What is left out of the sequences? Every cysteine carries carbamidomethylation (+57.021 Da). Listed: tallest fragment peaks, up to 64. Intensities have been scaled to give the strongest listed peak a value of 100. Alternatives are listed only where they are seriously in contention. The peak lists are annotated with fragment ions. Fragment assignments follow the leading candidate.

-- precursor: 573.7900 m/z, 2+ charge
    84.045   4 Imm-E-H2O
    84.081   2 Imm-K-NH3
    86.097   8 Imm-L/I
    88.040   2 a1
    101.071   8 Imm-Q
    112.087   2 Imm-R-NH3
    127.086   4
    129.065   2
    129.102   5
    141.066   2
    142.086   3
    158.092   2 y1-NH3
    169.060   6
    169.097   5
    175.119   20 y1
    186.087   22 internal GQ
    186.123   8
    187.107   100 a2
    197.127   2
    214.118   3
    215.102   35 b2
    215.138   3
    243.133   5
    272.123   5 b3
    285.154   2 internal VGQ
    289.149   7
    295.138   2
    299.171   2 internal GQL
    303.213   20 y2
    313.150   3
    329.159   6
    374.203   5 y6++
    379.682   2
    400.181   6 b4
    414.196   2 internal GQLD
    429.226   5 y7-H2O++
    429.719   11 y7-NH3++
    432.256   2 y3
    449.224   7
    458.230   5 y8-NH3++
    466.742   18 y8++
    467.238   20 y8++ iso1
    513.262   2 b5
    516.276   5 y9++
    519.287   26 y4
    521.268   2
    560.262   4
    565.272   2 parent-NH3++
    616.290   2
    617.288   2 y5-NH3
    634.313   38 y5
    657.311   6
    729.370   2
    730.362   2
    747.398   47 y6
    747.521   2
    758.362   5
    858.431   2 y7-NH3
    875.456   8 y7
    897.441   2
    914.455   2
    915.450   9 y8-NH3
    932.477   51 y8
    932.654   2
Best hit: N(+0.98)VGQLDSEKR, 99%
Molecular formula: C46H79N15O19; Mass error: -1.9 ppm; Share of listed intensity explained: 83%; Bonds covered: 9 of 9; Observed mass: 1145.565 Da

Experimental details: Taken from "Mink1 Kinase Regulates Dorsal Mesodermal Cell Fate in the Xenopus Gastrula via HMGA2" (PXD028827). The sample originates from Xenopus tropicalis. Recorded for this sample: material: whole embryo lysate, soluble fraction; genotype: wild type; treatment: uninjected control; time: stage 10. Acquisition instrument: LTQ Orbitrap Elite.